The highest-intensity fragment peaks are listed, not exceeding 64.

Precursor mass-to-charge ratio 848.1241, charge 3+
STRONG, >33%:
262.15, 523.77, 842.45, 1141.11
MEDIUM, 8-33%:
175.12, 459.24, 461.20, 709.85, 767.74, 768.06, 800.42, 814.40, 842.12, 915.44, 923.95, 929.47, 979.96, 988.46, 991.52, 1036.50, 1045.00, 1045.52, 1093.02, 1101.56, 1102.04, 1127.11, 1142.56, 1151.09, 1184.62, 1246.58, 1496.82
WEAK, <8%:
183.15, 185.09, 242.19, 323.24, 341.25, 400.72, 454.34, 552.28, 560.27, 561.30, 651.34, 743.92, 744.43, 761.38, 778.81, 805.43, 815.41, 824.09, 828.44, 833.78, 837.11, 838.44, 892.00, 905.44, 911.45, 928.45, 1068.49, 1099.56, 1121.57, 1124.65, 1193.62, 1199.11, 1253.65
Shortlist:
1. VK(cam)TFLPGAGNEVLELRRPMDSR 0.15
2. (cam)-VKTFLPGAGNEVLELRRPMDSR 0.10
3. VKTFLPGAGNE(cam)VLELRRPMDSR 0.05
These differ only in where the modification sits.
Measured neutral mass: 2541.350 Da
Identified fragments under the best match:
1141.11  b(20)++
262.15  y(2)
842.45  prec-NH3+++
842.12  prec-H2O+++
1142.56  y(9)-NH3
175.12  y(1)
459.24  y(7)++
1184.62  b(21)++
1253.65  b(12)-NH3

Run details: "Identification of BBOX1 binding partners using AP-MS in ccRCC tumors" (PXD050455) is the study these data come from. Sampled organism(s): Homo sapiens. The sample: material: cell-derived xenograft tumor; extract: HA-agarose immunoprecipitate, tryptic digest. Digestion of the proteins employed trypsin. The fragmentation method was HCD, and the measurements were made on Q Exactive HF.